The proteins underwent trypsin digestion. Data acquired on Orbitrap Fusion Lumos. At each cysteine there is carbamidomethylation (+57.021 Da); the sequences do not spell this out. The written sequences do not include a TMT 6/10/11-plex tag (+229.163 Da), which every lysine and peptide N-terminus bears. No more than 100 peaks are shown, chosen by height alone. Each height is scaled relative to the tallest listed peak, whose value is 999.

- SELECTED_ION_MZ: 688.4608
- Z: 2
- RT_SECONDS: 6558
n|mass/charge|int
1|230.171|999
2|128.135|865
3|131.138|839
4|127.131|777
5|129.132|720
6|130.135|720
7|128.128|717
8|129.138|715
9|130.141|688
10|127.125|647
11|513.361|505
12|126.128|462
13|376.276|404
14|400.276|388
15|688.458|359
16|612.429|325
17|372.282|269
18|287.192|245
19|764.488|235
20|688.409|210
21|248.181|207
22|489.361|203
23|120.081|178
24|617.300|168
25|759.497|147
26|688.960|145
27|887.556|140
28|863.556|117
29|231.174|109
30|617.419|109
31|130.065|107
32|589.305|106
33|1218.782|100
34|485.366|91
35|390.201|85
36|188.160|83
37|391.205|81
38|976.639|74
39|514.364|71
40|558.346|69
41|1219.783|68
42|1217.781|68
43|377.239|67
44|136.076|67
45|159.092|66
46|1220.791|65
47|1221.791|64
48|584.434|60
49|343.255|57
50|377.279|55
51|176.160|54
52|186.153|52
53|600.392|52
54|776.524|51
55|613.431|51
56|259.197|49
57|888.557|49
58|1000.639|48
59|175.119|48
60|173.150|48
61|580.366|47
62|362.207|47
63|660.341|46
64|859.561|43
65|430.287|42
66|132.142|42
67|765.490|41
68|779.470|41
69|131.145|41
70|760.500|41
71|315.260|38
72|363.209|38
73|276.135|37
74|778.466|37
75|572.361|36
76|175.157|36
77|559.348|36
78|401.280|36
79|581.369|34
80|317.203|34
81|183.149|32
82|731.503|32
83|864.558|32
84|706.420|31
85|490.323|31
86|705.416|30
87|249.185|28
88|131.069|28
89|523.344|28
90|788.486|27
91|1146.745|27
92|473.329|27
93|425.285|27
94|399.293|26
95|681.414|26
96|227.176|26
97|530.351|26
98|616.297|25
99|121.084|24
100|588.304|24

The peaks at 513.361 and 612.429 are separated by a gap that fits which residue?
The gap comes to 99.068. The residue that fits is valine (V), residue mass 99.068.

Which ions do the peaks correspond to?
376.28 [y1], 489.36 [y2], 617.42 [y3], 764.49 [y4], 863.56 [y5], 976.64 [y6], 287.19 [b1], 400.28 [b2], 513.36 [b3], 612.43 [b4], 759.50 [b5], 887.56 [b6], 1000.64 [b7], 600.39 [y3-NH3], 259.20 [a1], 372.28 [a2], 485.37 [a3], 584.43 [a4], 731.50 [a5], 859.56 [a6], 688.46 [prec 2+], 227.18 [internal-IL], 276.14 [internal-FQ], 120.08 [imm F], 230.17 [cleaved tag], 126.13 [reporter ion], 127.13 [reporter ion], 127.13 [reporter ion], 128.13 [reporter ion], 128.14 [reporter ion], 129.13 [reporter ion], 129.14 [reporter ion], 130.14 [reporter ion], 130.14 [reporter ion], 131.14 [reporter ion], 131.15 [reporter ion], 121.08 [imm F isotope], 132.14 [reporter ion isotope], 231.17 [cleaved tag isotope], 377.28 [y1 isotope], 401.28 [b2 isotope], 514.36 [b3 isotope], 613.43 [b4 isotope], 688.96 [prec 2+ isotope], 760.50 [b5 isotope], 765.49 [y4 isotope], 864.56 [y5 isotope], 888.56 [b6 isotope]

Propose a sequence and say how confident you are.
GILVFQLK
Estimated confidence: confident
Alternative assignments: none in contention